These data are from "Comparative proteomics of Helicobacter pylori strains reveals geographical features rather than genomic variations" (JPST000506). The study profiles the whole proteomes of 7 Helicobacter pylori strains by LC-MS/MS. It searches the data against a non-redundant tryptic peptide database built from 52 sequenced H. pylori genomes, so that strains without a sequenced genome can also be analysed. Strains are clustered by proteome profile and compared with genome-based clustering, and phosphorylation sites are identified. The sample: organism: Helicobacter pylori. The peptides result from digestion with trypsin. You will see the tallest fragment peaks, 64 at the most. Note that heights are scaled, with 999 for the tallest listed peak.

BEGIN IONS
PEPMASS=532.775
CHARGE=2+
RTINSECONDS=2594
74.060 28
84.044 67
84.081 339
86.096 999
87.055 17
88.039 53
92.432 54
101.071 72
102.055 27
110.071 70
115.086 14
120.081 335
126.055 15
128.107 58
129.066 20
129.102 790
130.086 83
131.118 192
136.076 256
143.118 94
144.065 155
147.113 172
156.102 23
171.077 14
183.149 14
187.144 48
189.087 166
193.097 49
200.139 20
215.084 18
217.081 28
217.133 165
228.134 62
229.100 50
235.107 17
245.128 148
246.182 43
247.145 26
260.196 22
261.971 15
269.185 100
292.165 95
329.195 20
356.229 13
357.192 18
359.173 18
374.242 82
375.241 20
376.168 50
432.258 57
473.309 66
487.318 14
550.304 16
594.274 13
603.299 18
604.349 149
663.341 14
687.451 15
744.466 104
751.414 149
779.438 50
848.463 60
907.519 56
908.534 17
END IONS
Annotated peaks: 129.102 y1-H2O+; 84.081 K-NH3 immonium; 120.081 F immonium; 147.113 y1+; 189.087 a2+; 751.414 y6+; 604.349 y5+; 130.086 y1-NH3+; 374.242 y3+; 101.071 Q immonium; 84.044 Q-NH3 immonium; 473.309 y4+; 848.463 y7+; 88.039 a1+; 376.168 internal PFM; 246.182 y2+; 74.060 T immonium; 217.081 b2+; 603.299 internal PFMVQ; 359.173 internal MVQ; 356.229 y3-H2O+
Match: DTPFMVQVK
Confidence: secure, 99%
Modified residues: none
Elemental formula: C48H77N11O14S
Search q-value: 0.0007